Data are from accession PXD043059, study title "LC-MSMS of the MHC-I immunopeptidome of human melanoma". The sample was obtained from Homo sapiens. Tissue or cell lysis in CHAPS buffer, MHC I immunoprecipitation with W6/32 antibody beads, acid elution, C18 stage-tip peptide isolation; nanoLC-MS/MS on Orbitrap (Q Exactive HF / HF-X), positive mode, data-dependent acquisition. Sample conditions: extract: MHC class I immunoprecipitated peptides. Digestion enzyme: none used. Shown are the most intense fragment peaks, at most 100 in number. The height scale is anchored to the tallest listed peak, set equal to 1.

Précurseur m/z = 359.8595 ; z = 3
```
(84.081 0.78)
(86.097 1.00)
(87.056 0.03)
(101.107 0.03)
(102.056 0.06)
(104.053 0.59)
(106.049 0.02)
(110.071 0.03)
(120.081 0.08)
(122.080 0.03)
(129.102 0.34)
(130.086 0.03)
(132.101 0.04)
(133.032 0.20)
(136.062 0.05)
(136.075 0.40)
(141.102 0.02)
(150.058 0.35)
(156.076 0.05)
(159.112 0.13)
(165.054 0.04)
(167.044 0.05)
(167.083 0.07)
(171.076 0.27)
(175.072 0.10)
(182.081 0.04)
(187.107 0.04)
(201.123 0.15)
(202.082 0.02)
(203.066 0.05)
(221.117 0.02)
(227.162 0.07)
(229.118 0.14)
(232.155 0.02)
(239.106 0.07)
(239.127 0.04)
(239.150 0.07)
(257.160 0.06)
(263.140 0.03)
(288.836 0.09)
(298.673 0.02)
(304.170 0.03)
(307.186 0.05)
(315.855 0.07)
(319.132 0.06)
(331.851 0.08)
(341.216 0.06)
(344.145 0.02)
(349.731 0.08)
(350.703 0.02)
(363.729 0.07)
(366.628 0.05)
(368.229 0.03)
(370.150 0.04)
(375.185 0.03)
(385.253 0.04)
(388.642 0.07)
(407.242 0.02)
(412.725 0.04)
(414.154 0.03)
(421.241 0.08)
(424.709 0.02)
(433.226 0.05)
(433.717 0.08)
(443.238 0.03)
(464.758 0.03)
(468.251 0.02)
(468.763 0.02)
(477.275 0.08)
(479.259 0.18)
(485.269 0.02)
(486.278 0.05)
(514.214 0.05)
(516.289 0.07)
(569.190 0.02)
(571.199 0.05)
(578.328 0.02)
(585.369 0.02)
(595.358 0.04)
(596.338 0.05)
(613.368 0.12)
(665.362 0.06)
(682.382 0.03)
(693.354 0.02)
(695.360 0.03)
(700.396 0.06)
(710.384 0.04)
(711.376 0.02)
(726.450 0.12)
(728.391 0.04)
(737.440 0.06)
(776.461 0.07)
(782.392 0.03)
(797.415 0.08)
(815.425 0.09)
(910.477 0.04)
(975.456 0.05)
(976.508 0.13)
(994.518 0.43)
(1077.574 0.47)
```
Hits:
1. KQKIDLDSM (firm)
Mods: none
Formula: C45H80N12O16S
Theoretical neutral mass: 1076.5536 Da
Precursor mass error: +2.8 ppm
Matched intensity: 39%
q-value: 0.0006
Protein's organism: Homo sapiens
Order not fixed by the main ion series: K1-Q2, I4-D5
Annotation: 86.097 (Imm-L/I), 84.081 (Imm-K-NH3), 104.053 (Imm-M), 150.058 (y1), 726.450 (b6), 613.368 (b5), 120.081 (b2-H2O 2+), 421.241 (b7 2+), 363.729 (b6 2+), 239.150 (b2-H2O), 257.160 (b2), 307.186 (b5 2+), 596.338 (b5-NH3), 385.253 (b3), 595.358 (b5-H2O), 412.725 (b7-NH3 2+), 464.758 (b8 2+), 101.107 (a1), 368.229 (b3-NH3), 344.145 (int. DLD), 298.673 (b5-NH3 2+), 585.369 (a5), 485.269 (int. QKID)